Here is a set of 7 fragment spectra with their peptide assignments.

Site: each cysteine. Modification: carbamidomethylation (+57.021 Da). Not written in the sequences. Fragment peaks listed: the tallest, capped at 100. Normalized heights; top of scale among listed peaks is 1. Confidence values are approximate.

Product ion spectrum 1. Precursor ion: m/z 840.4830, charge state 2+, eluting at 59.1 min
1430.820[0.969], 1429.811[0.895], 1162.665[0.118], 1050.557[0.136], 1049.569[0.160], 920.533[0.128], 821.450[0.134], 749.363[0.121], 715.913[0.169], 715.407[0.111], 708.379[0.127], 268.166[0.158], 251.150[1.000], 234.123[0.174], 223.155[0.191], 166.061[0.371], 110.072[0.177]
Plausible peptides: {"LHPGLLEVLGPHLER": "fairly high"}
Matched intensity: 84%; Backbone bonds with an ion: 6 of 14; Protein: Torsin-3A (TOR3A, Q9H497); Protein's organism: Homo sapiens; Neutral mass: 1678.951 Da; Residues whose order the peaks leave open: L1-H2, P3-L5, G10-R15
Annotation: 708.379 [y6], 821.450 [y7 +L], 920.533 [y8 +V], 1049.569 [y9 +E], 1162.665 [y10 +L], 1429.811 [y13 +PGL], 715.407 [y13^2], 251.150 [b2 +LH], 223.155 [a2], 268.166 [internal PGL], 110.072 [H immonium], 715.913 [y13^2 isotope], 1430.820 [y13 isotope]

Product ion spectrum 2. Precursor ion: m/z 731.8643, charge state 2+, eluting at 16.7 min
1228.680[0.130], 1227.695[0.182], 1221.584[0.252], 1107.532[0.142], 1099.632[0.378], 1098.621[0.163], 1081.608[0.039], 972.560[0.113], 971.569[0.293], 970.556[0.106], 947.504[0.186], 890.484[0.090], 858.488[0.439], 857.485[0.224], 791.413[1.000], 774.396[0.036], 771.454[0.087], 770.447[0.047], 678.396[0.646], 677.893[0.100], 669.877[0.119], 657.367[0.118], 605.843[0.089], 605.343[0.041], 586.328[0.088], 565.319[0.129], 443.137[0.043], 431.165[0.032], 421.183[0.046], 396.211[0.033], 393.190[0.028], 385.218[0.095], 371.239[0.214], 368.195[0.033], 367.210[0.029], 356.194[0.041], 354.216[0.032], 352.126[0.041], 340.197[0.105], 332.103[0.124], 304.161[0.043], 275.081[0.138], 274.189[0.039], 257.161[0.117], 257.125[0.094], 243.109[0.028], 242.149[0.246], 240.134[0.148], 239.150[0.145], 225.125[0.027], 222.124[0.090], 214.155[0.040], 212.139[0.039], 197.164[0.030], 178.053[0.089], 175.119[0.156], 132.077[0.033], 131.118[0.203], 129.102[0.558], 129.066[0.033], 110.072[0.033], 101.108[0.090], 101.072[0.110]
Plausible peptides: {"LQNCGVPEGHPVR": "high"}
Matched intensity: 36%; Backbone bonds with an ion: 9 of 12; Protein: Myopalladin (MYPN, Q86TC9); Protein's organism: Homo sapiens; Neutral mass: 1461.714 Da; Residues whose order the peaks leave open: L1-Q2, P7-E8, G9-H10
Annotation: 175.119 [y1 +R], 274.189 [y2 +V], 371.239 [y3 +P], 565.319 [y5 +GH], 791.413 [y7 +PE], 396.211 [y7^2], 890.484 [y8 +V], 947.504 [y9 +G], 1107.532 [y10 +C], 1221.584 [y11 +N], 242.149 [b2 +LQ], 356.194 [b3 +N], 257.161 [y2-NH3], 354.216 [y3-NH3], 774.396 [y7-NH3], 225.125 [b2-NH3], 214.155 [a2], 332.103 [internal NCG], 421.183 [internal PEGH], 101.072 [Q immonium], 110.072 [H immonium]

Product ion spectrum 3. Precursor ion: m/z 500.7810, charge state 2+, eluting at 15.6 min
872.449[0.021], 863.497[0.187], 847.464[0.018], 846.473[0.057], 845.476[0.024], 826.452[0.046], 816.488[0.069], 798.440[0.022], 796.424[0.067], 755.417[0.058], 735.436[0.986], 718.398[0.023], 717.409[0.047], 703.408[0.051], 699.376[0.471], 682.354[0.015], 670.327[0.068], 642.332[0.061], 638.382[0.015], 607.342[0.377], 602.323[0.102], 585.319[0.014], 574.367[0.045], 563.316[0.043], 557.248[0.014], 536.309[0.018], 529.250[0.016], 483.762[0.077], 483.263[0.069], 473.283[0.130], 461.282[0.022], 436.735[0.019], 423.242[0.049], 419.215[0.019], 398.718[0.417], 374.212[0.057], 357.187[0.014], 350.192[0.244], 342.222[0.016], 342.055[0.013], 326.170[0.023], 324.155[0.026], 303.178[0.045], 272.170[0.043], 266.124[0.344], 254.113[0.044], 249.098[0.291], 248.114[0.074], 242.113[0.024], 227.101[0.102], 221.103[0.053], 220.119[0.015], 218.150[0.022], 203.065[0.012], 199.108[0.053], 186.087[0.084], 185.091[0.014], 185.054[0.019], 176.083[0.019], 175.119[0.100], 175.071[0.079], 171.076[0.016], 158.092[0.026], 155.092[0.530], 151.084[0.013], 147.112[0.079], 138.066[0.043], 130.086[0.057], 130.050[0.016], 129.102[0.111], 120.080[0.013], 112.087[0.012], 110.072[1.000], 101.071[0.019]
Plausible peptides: {"HQPGHLRR": "high"}
Matched intensity: 42%; Backbone bonds with an ion: 4 of 7; Protein: Roundabout homolog 1 (ROBO1, Q9Y6N7); Protein's organism: Homo sapiens; Neutral mass: 999.547 Da; Residues whose order the peaks leave open: G4-R7
Annotation: 175.119 [y1 +R], 638.382 [y5], 735.436 [y6 +P], 863.497 [y7 +Q], 266.124 [b2 +HQ], 826.452 [b7], 158.092 [y1-NH3], 846.473 [y7-NH3], 248.114 [b2-H2O], 249.098 [b2-NH3], 101.071 [Q immonium], 110.072 [H immonium], 112.087 [R-NH3 immonium]

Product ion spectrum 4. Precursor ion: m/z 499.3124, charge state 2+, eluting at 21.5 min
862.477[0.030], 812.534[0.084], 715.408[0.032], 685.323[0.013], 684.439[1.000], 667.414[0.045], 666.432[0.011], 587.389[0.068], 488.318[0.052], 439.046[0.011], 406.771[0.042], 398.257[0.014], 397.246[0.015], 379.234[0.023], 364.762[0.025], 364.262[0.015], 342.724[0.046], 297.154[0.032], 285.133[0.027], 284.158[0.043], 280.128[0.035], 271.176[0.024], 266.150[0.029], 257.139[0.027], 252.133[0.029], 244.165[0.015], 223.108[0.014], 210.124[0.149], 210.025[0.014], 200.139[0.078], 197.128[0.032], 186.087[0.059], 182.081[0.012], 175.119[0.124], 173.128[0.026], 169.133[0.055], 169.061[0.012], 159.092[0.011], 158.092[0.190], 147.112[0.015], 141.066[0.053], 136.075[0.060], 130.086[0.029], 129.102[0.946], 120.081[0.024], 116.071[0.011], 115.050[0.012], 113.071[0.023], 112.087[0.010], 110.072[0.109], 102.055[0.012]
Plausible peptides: {"NAKPVSILR": "high"}
Matched intensity: 53%; Backbone bonds with an ion: 5 of 8; Protein: Serine/threonine-protein kinase 3 (STK3, Q13188); Protein's organism: Homo sapiens; Neutral mass: 996.610 Da; Residues whose order the peaks leave open: N1-A2, S6-L8
Annotation: 175.119 [y1 +R], 488.318 [y4 +SIL], 587.389 [y5 +V], 684.439 [y6 +P], 342.724 [y6^2], 812.534 [y7 +K], 406.771 [y7^2], 186.087 [b2 +NA], 271.176 [y2-NH3], 666.432 [y6-H2O], 667.414 [y6-NH3], 398.257 [y7-NH3^2], 169.061 [b2-NH3], 297.154 [b3-NH3], 158.092 [a2], 169.133 [internal PV-CO], 197.128 [internal PV], 200.139 [internal AK], 266.150 [internal PVS-H2O], 284.158 [internal PVS], 397.246 [internal PVSI], 112.087 [R-NH3 immonium]

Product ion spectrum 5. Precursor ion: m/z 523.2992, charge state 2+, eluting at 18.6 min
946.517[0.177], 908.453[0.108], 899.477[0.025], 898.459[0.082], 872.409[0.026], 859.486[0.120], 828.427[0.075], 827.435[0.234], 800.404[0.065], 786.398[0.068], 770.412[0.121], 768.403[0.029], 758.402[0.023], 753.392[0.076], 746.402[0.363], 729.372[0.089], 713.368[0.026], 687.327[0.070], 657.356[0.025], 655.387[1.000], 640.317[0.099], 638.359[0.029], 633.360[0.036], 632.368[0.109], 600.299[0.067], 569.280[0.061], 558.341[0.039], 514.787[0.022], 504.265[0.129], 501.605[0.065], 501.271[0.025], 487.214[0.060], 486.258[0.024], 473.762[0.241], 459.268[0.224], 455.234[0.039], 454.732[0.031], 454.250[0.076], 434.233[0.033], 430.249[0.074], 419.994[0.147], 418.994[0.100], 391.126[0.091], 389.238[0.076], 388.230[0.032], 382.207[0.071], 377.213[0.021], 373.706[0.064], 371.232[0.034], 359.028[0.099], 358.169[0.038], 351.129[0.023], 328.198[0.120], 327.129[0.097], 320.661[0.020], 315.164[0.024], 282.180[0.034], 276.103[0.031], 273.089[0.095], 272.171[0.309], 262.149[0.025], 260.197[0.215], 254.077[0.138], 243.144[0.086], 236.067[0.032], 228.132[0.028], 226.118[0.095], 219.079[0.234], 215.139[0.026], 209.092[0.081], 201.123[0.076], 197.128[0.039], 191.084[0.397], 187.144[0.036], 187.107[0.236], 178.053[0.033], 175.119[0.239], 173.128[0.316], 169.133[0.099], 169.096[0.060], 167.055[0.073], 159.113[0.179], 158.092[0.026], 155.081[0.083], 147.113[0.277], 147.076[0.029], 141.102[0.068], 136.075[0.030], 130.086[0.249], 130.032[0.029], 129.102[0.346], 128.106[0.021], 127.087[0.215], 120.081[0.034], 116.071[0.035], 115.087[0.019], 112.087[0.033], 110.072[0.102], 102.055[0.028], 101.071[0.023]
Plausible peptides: {"VSINKDELK": "high"}
Matched intensity: 32%; Backbone bonds with an ion: 7 of 8; Protein: Negative elongation factor C/D (NELFCD, Q8IXH7); Protein's organism: Homo sapiens; Neutral mass: 1044.584 Da; Residues whose order the peaks leave open: N4-K5
Annotation: 147.113 [y1 +K], 260.197 [y2 +L], 389.238 [y3 +E], 504.265 [y4 +D], 746.402 [y6 +NK], 373.706 [y6^2], 859.486 [y7 +I], 430.249 [y7^2], 946.517 [y8 +S], 473.762 [y8^2], 187.107 [b2 +VS], 657.356 [b6], 786.398 [b7 +E], 899.477 [b8 +L], 129.102 [y1-H2O], 130.086 [y1-NH3], 371.232 [y3-H2O], 486.258 [y4-H2O], 729.372 [y6-NH3], 169.096 [b2-H2O], 282.180 [b3-H2O], 159.113 [a2], 758.402 [a7], 514.787 [precursor-NH3^2], 315.164 [internal SIN], 358.169 [internal NKD], 487.214 [internal NKDE], 102.055 [E immonium]

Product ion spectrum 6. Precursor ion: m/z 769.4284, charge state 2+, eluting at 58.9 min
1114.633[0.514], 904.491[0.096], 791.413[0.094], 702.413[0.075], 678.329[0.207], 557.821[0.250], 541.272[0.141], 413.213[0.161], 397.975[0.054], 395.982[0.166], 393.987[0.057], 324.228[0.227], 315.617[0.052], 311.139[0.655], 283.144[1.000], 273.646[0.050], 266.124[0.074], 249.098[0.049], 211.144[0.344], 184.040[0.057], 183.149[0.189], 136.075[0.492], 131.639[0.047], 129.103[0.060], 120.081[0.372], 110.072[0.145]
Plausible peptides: {"FYLPLLIHQHEK": "high"}
Matched intensity: 89%; Backbone bonds with an ion: 7 of 11; Protein: Glycosyltransferase 8 domain-containing protein 2 (GLT8D2, Q9H1C3); Protein's organism: Homo sapiens; Neutral mass: 1536.842 Da; Residues whose order the peaks leave open: F1-Y2, P4-L5, H10-K12
Annotation: 413.213 [y3 +HEK], 541.272 [y4 +Q], 678.329 [y5 +H], 791.413 [y6 +I], 904.491 [y7 +L], 1114.633 [y9 +PL], 557.821 [y9^2], 311.139 [b2 +FY], 129.103 [y1-H2O], 283.144 [a2], 183.149 [internal LP-CO], 211.144 [internal LP], 266.124 [internal HQ], 324.228 [internal LPL], 110.072 [H immonium], 120.081 [F immonium], 136.075 [Y immonium]

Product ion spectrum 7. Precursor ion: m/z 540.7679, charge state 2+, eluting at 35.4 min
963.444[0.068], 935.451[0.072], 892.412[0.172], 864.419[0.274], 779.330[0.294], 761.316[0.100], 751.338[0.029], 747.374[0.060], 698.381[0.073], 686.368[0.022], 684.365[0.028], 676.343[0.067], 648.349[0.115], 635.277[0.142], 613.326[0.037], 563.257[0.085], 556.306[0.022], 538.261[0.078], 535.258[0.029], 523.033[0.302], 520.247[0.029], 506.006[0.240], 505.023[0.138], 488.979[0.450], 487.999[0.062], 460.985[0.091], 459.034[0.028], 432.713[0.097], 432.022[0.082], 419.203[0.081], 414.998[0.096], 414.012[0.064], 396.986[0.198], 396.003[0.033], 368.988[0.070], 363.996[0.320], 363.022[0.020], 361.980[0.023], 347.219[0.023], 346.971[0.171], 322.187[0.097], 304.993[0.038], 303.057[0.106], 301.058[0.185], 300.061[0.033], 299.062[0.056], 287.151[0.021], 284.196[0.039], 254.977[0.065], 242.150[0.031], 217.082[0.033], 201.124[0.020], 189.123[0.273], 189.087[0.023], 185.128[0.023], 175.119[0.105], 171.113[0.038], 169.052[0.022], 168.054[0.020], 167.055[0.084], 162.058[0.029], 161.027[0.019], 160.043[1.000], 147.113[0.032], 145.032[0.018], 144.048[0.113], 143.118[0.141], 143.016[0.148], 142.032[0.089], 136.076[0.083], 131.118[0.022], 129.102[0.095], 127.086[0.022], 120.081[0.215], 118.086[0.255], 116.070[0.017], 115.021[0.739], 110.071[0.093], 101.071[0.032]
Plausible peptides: {"TDFRDGSIAV": "high"}
Matched intensity: 23%; Backbone bonds with an ion: 6 of 9; Protein: 2-hydroxyacyl-CoA lyase 2 (ILVBL, A1L0T0); Protein's organism: Homo sapiens; Neutral mass: 1079.521 Da; Residues whose order the peaks leave open: T1-D2, F3-R4, G6-S7
Annotation: 118.086 [y1 +V], 189.123 [y2 +A], 217.082 [b2 +TD], 520.247 [b4 +FR], 635.277 [b5 +D], 779.330 [b7 +GS], 892.412 [b8 +I], 963.444 [b9 +A], 171.113 [y2-H2O], 284.196 [y3-H2O], 761.316 [b7-H2O], 189.087 [a2], 751.338 [a7], 864.419 [a8], 935.451 [a9], 120.081 [F immonium]

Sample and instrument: Sample species: Homo sapiens. The study asks how the secretory pathway kinase Fam20C acts during ER stress. HepG2 cells expressing FLAG-tagged Fam20C were treated with DMSO or thapsigargin, and Fam20C-interacting proteins were immunoprecipitated and identified by LC-MS/MS. PDI immunoprecipitates were also analysed to map phosphorylation sites. Anti-FLAG immunoprecipitation from HepG2 lysates, SDS-PAGE, in-gel trypsin digestion; nano-LC on C18 column, Q Exactive, data-dependent top-20 HCD, positive mode. Experimental condition: strain: HepG2; material: cells; genotype: FLAG-tagged Fam20C overexpression; extract: anti-FLAG immunoprecipitation, in-gel digest. Protease for the digest: trypsin. The fragmentation method was HCD, and the measurements were made on Q Exactive.